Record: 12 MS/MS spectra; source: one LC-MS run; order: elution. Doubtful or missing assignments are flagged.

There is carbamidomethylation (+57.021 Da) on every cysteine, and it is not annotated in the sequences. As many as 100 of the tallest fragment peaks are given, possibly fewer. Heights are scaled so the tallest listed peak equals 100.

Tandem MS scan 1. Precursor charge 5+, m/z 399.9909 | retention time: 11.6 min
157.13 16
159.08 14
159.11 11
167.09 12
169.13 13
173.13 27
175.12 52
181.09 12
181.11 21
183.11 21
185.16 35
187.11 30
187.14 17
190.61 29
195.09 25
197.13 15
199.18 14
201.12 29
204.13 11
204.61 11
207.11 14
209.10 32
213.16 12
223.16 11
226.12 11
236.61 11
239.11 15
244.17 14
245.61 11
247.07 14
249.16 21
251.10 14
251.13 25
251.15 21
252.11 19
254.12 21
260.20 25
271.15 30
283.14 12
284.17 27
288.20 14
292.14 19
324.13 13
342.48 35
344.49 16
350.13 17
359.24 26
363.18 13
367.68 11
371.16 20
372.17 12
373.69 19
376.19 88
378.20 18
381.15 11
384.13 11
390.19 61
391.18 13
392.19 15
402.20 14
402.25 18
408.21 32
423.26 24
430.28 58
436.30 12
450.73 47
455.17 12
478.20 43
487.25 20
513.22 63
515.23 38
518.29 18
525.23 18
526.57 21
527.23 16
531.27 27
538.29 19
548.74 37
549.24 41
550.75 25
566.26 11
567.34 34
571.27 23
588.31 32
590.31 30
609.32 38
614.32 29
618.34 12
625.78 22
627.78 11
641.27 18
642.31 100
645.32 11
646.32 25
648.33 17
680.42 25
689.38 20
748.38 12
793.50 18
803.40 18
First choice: NRHYAHMDAPGHADYIK
Estimated confidence: confident
Marked peaks: b3^2 (204.61); internal APG (226.12); b2-NH3 (254.12); y2 (260.20); b2 (271.15); internal PGH (292.14); internal HAD (324.13); b8^3 (342.48); internal ADY (350.13); internal APGH (363.18); internal HYA (372.17); y6^2 (373.69); internal GHAD (381.15); internal HMD (384.13); b6^2 (390.19); b3-NH3 (391.18); y7^2 (402.20); b3 (408.21); y3 (423.26); y8^2 (450.73); internal AHMD (455.17); internal PGHAD (478.20); b8^2 (513.22); b14^3 (525.23); y4 (538.29); b9^2 (548.74); b9^2+i (549.24); b4 (571.27); y5 (609.32); a5 (614.32); b11^2 (625.78); internal PGHADY (641.27); b5 (642.31); y7 (803.40)

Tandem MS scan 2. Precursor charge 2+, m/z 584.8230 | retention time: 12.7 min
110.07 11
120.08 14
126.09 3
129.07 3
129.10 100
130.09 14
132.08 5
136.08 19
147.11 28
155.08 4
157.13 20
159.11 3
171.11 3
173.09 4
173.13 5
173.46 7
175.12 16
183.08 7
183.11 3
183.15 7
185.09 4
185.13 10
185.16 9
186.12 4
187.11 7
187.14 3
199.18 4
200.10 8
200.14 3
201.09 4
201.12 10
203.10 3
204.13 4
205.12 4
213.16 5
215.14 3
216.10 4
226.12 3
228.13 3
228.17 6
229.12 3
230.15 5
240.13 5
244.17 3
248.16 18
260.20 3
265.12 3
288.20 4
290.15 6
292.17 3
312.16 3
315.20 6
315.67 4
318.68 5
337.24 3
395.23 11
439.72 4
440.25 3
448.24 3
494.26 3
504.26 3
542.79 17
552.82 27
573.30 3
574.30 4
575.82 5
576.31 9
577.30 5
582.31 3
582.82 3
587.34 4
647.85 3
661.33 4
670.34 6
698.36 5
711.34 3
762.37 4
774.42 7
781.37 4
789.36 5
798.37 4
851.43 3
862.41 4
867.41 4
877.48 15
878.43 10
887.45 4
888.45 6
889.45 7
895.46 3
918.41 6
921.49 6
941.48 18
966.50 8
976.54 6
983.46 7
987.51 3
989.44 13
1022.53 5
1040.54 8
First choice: KVGM[+15.9949]TQIFTK
Estimated confidence: confident
Marked peaks: imm F (120.08); y1-H2O (129.10); y1-NH3 (130.09); y1 (147.11); b2 (228.17); y2-H2O (230.15); y2 (248.16); y3 (395.23); prec-CH4SO^2 (552.82); prec-H2O^2 (575.82); prec-NH3^2 (576.31); b6 (661.33); b7 (774.42); y8-CH4SO (877.48); b8 (921.49); y8 (941.48); y9-CH4SO (976.54); b9 (1022.53); y9 (1040.54)

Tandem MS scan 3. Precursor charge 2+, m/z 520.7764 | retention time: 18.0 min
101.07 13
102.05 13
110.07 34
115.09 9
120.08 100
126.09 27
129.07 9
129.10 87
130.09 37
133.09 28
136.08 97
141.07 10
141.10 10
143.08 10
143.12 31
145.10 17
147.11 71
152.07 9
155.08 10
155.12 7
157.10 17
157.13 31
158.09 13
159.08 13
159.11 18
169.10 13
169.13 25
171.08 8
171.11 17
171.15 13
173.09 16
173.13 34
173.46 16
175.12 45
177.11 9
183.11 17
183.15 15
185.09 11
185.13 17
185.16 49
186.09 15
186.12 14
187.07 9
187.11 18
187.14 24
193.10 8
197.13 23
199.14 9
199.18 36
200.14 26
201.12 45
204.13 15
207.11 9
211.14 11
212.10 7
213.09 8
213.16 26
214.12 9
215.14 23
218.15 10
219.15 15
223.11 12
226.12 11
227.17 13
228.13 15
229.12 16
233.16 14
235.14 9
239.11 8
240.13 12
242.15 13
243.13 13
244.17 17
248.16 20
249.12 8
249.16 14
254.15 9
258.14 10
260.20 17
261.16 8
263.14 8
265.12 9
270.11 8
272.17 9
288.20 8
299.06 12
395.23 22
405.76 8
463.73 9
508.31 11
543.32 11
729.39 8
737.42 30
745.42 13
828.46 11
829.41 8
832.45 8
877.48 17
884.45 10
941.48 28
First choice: VGM[+15.9949]TQIFTK
Estimated confidence: confident
Marked peaks: imm Q (101.07); imm F (120.08); a2 (129.10); y1-NH3 (130.09); y1 (147.11); b2 (157.10); b3-CH4SO (240.13); y2 (248.16); y3 (395.23); y4 (508.31); b7-CH4SO (729.39); y6 (737.42); y8-CH4SO (877.48); y7 (884.45); y8 (941.48)

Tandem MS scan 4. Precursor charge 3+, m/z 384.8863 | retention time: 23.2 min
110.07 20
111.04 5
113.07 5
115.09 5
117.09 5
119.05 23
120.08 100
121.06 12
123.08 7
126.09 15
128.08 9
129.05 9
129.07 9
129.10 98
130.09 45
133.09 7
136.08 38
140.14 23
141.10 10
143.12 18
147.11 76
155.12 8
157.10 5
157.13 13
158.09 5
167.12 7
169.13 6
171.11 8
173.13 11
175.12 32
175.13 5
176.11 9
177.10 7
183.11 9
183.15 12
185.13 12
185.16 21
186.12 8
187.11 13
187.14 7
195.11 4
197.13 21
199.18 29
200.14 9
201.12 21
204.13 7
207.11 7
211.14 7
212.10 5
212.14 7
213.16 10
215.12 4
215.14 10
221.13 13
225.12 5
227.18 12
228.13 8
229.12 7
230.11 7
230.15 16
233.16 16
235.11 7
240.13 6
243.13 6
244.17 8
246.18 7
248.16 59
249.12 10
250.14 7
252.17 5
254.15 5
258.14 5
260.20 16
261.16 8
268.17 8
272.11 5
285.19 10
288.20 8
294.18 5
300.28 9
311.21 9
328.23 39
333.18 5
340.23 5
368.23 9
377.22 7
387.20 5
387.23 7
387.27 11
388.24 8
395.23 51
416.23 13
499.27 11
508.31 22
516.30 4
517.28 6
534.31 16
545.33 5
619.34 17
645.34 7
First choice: KVGMTQIFTK
Estimated confidence: confident
Marked peaks: imm F (120.08); y1-H2O (129.10); y1-NH3 (130.09); y1 (147.11); b2-NH3 (211.14); y2-H2O (230.15); y2 (248.16); b5-H2O^2 (250.14); b3-NH3 (268.17); b3 (285.19); y3-H2O (377.22); a4 (388.24); y3 (395.23); b4 (416.23); b5-H2O (499.27); y4 (508.31); b5 (517.28); y5-NH3 (619.34); b6 (645.34)

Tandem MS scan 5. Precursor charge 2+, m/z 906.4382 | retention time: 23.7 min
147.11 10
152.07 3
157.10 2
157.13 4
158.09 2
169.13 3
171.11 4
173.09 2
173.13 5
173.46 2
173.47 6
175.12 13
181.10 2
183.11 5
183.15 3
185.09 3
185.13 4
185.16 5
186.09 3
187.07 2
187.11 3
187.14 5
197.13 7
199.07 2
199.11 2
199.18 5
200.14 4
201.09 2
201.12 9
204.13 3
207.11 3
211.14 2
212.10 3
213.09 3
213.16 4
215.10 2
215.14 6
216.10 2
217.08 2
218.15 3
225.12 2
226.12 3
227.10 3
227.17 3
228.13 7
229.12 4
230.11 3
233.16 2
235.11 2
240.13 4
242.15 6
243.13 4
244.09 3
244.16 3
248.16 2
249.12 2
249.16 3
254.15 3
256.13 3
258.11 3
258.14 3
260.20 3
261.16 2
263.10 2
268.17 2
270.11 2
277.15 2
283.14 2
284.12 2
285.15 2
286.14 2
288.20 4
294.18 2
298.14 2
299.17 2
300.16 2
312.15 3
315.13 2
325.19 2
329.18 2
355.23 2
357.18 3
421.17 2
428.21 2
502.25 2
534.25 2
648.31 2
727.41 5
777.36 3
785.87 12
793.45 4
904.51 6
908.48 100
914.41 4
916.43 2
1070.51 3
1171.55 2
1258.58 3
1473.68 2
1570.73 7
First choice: AAVPSGASTGVHEACELR
Estimated confidence: probable
Marked peaks: y1-NH3 (158.09); y1 (175.12); b3 (242.15); y2 (288.20); y5 (648.31); y6 (777.36); y15^2 (785.87); y7 (914.41); y9 (1070.51); y10 (1171.55); y11 (1258.58); y14 (1473.68); y15 (1570.73)

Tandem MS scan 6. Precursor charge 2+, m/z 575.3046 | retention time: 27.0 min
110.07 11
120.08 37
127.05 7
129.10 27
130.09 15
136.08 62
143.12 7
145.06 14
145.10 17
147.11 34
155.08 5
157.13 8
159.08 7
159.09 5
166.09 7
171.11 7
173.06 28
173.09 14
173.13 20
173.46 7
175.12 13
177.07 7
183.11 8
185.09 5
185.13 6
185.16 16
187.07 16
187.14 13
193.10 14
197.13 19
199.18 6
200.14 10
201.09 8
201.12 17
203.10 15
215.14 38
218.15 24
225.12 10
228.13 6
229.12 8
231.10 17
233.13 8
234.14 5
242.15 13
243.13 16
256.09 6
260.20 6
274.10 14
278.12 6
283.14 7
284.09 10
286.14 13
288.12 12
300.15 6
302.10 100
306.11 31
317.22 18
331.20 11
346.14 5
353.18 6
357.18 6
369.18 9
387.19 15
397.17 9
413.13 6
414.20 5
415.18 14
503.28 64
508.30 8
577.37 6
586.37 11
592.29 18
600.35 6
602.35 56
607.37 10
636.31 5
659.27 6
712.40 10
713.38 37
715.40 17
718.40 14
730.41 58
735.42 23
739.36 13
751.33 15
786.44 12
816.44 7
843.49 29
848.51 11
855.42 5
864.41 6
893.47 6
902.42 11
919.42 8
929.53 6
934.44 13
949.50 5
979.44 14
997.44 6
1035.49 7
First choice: DADIEFRKR
Estimated confidence: unlikely
Marked peaks: imm F (120.08); a2 (159.08); y1 (175.12); b2 (187.07); a3 (274.10); b3-H2O (284.09); b3 (302.10); a4 (387.19); b4-H2O (397.17); b4 (415.18); y5-NH3 (718.40); y5 (735.42); y6 (848.51)

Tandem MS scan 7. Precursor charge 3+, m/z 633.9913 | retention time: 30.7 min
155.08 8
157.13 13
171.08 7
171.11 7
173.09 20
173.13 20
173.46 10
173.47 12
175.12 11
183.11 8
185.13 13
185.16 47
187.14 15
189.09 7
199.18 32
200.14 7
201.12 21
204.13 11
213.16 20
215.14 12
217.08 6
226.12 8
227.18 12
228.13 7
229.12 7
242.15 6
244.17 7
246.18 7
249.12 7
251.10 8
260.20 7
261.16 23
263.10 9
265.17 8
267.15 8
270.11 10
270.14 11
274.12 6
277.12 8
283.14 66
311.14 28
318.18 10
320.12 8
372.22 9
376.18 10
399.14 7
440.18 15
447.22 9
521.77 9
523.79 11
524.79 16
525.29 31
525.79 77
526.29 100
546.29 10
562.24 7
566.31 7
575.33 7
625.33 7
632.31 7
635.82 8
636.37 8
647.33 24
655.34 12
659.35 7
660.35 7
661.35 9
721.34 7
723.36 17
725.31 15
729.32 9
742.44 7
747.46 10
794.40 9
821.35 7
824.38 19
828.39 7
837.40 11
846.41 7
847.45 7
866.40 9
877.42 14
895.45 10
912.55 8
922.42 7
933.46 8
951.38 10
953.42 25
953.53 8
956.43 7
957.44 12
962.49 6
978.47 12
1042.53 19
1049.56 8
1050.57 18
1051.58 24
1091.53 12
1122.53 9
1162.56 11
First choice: IITCHLGNGSSITAVDGGK
Estimated confidence: probable
Marked peaks: a2 (199.18); y2 (204.13); b2 (227.18); y3 (261.16); y4 (376.18); y6 (546.29); y7 (647.33); y17-H2O^2 (828.39); y17^2 (837.40); y9 (847.45); b18^2 (877.42); b11-H2O (1122.53); y13 (1162.56)

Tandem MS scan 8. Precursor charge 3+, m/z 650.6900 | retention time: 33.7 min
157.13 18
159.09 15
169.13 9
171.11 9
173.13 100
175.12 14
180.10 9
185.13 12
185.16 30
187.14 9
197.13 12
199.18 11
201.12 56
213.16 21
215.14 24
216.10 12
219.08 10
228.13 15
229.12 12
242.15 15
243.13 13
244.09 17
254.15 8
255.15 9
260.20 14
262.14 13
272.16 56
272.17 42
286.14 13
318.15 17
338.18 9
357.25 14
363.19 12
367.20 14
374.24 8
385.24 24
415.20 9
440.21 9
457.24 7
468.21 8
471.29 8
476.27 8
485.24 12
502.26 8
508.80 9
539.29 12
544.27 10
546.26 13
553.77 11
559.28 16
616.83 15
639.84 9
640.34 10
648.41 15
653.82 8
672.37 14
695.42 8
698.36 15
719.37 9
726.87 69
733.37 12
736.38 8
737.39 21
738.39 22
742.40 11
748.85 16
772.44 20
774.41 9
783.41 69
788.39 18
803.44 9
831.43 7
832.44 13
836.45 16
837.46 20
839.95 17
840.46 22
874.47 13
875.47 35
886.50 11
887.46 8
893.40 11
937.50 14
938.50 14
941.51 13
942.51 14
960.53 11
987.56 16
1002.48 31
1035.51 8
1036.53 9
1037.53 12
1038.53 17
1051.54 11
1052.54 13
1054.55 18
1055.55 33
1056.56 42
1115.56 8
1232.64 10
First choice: TVAIIGYGSQGHAHALNLK
Estimated confidence: confident
Marked peaks: a2 (173.13); b2 (201.12); b3-H2O (254.15); y2 (260.20); b3 (272.16); a4 (357.25); y3 (374.24); b4 (385.24); y12^2 (616.83); y6 (695.42); y13^2 (698.36); y14^2 (726.87); y15-H2O^2 (774.41); y15^2 (783.41); y16-NH3^2 (831.43); y16^2 (839.95); y16^2+i (840.46); y17^2 (875.47); y8-NH3 (886.50); y9 (960.53); y12 (1232.64)

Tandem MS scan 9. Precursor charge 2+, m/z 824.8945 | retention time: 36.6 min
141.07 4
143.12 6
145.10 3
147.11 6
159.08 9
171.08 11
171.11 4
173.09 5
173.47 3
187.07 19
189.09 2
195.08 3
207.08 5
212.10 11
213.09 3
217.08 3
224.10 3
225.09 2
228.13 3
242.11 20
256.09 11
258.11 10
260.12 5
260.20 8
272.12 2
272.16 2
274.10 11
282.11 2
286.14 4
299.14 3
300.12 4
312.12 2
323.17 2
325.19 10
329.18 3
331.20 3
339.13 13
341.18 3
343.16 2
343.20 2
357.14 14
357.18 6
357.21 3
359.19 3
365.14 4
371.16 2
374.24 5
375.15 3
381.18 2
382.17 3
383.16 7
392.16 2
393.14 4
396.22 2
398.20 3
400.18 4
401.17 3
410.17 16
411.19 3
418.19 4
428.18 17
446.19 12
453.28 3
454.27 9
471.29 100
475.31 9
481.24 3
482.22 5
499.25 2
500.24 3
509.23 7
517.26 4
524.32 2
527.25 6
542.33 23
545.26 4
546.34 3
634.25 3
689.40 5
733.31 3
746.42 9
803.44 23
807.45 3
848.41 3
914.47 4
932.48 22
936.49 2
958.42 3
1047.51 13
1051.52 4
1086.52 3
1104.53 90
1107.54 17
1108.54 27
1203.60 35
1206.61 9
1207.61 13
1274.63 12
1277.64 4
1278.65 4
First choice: GESTAVGDEGGFAPNLK
Estimated confidence: confident
Marked peaks: internal AV-CO (143.12); internal TA-CO (145.10); y1 (147.11); a2 (159.08); internal ST-H2O (171.08); internal AV (171.11); internal TA (173.09); b2 (187.07); internal ST (189.09); internal PN (212.10); internal ES (217.08); internal NL (228.13); internal STA-H2O (242.11); b3-H2O (256.09); internal STA (260.12); y2 (260.20); internal VGD (272.12); internal TAV (272.16); b3 (274.10); internal PNL (325.19); internal TAVG (329.18); internal AVGD (343.16); b4-H2O (357.14); y3-NH3 (357.21); internal STAV (359.19); y3 (374.24); b4 (375.15); internal APNL (396.22); internal VGDE (401.17); a5 (418.19); b5-H2O (428.18); b5 (446.19); y4-H2O (453.28); y4-NH3 (454.27); y4 (471.29); a6 (517.26); b6-H2O (527.25); y5 (542.33); b6 (545.26); y6 (689.40); y7 (746.42); y8 (803.44); y9-H2O (914.47); y9 (932.48); y10 (1047.51); y11-H2O (1086.52); y11 (1104.53); y12 (1203.60); y13 (1274.63)

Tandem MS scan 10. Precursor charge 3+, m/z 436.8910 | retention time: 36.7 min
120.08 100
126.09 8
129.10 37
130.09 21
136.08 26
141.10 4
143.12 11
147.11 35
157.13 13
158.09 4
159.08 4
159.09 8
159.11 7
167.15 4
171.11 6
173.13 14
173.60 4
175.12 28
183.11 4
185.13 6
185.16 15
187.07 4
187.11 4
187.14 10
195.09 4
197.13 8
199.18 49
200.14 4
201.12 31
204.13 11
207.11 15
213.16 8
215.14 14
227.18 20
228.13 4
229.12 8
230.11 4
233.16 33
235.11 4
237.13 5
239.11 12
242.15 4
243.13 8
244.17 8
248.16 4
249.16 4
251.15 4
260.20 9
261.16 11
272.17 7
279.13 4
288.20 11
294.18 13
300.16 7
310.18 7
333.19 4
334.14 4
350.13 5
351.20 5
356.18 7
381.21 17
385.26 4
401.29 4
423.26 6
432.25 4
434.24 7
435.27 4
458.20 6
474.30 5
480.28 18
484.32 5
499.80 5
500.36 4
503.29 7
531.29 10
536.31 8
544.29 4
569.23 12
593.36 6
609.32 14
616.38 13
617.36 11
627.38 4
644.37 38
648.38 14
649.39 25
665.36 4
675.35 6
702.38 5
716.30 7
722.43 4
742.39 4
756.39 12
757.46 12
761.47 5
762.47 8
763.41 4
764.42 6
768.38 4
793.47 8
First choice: THSDQFLVSFK
Estimated confidence: probable
Marked peaks: imm F (120.08); y1-H2O (129.10); y1-NH3 (130.09); y1 (147.11); b2 (239.11); y2 (294.18); y3 (381.21); y4 (480.28); b5 (569.23); y5 (593.36); b6 (716.30); y6-H2O (722.43)

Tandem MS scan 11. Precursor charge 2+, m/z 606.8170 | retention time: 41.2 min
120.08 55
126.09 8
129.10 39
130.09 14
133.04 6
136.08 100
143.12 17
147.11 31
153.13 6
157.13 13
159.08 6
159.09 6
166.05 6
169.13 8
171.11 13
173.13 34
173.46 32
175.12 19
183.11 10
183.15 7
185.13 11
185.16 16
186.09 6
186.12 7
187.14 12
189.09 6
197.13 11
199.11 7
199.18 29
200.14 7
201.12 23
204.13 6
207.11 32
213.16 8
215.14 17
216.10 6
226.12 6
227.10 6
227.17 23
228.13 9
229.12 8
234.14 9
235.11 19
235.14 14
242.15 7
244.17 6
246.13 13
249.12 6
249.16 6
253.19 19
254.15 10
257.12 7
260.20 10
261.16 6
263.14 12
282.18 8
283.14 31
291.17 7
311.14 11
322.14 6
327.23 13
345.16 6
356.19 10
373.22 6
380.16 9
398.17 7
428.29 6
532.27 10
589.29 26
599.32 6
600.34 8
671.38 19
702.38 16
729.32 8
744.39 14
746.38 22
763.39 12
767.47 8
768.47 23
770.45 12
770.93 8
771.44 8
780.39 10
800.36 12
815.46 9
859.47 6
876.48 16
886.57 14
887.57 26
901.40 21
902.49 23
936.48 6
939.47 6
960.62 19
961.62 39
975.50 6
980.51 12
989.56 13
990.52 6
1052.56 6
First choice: FYSLLGPSGSGK
Estimated confidence: confident
Marked peaks: imm F (120.08); y1-H2O (129.10); y1-NH3 (130.09); imm Y (136.08); y1 (147.11); y2-H2O (186.12); y2 (204.13); a2 (283.14); y3 (291.17); b2 (311.14); b3-H2O (380.16); b3 (398.17); y6 (532.27); y7 (589.29); y8 (702.38); y9 (815.46); y10 (902.49)

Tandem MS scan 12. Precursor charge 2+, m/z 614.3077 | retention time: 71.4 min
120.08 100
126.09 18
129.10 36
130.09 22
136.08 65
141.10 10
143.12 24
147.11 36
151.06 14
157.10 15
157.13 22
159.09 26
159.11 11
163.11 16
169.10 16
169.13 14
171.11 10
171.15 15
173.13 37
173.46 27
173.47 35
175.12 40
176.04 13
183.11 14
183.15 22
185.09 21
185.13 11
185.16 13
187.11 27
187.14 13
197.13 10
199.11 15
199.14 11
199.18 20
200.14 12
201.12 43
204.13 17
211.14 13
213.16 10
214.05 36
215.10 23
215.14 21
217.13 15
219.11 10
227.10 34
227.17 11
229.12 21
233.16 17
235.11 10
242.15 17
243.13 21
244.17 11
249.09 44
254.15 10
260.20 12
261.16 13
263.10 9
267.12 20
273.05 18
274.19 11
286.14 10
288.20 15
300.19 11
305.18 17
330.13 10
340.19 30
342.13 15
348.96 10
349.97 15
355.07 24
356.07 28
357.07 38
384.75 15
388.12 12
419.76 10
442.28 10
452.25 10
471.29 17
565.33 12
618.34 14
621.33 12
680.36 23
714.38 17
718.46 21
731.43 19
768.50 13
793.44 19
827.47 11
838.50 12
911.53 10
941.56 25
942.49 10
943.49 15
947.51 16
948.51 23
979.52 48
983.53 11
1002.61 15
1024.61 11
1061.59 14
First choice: TM[+15.9949]WIDLFTGK
Estimated confidence: confident
Marked peaks: imm F (120.08); y1-H2O (129.10); y1-NH3 (130.09); y1 (147.11); imm W (159.09); b2-CH4SO (185.09); y2-NH3 (187.11); y2 (204.13); b2 (249.09); y3 (305.18); y4 (452.25); y5 (565.33); y6 (680.36); y7 (793.44); y8 (979.52)

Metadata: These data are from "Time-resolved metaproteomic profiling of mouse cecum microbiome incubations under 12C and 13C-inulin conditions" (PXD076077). Digestion enzyme: trypsin. Tandem mass spectra were obtained on Orbitrap Fusion by means of HCD fragmentation.